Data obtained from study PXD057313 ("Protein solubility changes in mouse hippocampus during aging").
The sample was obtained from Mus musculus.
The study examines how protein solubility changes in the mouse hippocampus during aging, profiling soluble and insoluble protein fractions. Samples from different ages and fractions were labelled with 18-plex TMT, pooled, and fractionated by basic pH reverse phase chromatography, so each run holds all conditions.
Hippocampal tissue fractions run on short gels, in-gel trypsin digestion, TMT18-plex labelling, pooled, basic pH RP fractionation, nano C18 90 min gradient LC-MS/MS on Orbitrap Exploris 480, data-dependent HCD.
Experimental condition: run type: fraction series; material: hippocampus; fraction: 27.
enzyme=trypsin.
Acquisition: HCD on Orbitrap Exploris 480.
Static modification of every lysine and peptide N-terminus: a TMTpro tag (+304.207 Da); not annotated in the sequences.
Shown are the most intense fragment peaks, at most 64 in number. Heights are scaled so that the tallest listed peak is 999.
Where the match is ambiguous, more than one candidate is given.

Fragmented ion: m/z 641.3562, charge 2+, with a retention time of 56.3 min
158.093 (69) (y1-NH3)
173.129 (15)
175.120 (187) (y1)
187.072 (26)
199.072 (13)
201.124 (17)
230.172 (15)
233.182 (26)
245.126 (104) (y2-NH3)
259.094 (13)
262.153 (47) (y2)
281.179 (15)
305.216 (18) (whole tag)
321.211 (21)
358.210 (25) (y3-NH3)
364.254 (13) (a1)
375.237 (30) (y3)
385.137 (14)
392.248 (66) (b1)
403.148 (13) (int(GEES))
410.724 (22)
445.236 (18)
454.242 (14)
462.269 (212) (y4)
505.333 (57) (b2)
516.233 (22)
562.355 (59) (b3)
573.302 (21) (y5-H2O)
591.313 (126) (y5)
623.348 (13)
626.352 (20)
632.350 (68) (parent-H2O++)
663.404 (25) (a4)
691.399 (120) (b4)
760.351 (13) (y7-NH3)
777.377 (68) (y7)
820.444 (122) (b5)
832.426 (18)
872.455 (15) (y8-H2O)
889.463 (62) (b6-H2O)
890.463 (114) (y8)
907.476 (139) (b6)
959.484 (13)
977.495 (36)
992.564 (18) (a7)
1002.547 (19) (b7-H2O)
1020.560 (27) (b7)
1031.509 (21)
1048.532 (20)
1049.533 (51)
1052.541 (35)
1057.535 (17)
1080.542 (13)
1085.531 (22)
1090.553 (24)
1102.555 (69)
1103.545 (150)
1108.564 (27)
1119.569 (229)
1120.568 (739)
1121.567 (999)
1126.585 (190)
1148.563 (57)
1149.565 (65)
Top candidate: SLGEESLSR
Estimated probability: 99%
Chemical formula: C47[13C]7H93N13[15N]2O20 | Theoretical neutral mass: 1280.6897 Da | Error: +6.4 ppm | Intensity explained: 38% | Bond coverage: 8 of 8 | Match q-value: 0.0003 | Source protein: 1-phosphatidylinositol 4,5-bisphosphate phosphodiesterase beta-3 (Plcb3, P51432) | Location: 537-545 | Taxon: Mus musculus | Measured neutral mass: 1280.698 Da